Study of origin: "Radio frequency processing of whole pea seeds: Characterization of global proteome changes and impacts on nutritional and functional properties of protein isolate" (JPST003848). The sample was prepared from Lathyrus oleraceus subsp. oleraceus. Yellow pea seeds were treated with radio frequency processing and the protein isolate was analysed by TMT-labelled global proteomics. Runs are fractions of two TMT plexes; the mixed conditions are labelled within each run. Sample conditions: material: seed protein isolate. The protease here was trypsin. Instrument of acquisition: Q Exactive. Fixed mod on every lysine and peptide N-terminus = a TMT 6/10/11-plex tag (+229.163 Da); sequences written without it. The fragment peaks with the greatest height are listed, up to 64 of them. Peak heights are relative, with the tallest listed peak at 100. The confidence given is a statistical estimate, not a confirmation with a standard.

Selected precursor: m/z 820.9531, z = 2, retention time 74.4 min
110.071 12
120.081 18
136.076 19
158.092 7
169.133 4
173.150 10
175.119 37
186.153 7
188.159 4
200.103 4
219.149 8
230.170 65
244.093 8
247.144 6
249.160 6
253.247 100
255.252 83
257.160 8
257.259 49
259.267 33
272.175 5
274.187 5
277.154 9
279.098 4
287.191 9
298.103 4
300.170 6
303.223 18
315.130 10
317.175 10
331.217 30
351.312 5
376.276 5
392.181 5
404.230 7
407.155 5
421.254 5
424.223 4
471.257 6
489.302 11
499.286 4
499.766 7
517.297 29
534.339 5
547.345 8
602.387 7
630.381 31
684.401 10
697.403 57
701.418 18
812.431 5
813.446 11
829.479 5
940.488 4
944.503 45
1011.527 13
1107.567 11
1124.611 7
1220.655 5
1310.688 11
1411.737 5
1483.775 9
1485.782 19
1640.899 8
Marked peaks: 175.119: y1 +R, 274.187: y2 +V, 421.254: y3 +F, 534.339: y4 +L, 697.403: y5 +Y, 812.431: y6 +D, 940.488: y7 +Q, 1011.527: y8 +A, 1124.611: y9 +L, 1310.688: y10 +W, 331.217: b1 +T, 517.297: b2 +W, 630.381: b3 +L, 701.418: b4 +A, 829.479: b5 +Q, 944.503: b6 +D, 1107.567: b7 +Y, 1220.655: b8 +L, 158.092: y1-NH3, 257.160: y2-NH3, 404.230: y3-NH3, 499.286: b2-H2O, 303.223: a1, 489.302: a2, 602.387: a3, 1640.899: precursor, 200.103: int AQ, 219.149: int FV-CO, 244.093: int QD, 247.144: int FV, 249.160: int YL-CO, 272.175: int WL-CO, 277.154: int YL, 279.098: int DY, 300.170: int WL, 315.130: int AQD, 392.181: int DYL, 407.155: int QDY, 424.223: int YLF, 120.081: immonium F, 136.076: immonium Y, 230.170: intact tag
Putative peptide: TWLAQDYLFVR
How sure: very high
Chemical formula: C76[13C]4H118N17[15N]O19
Measured neutral mass: 1639.892 Da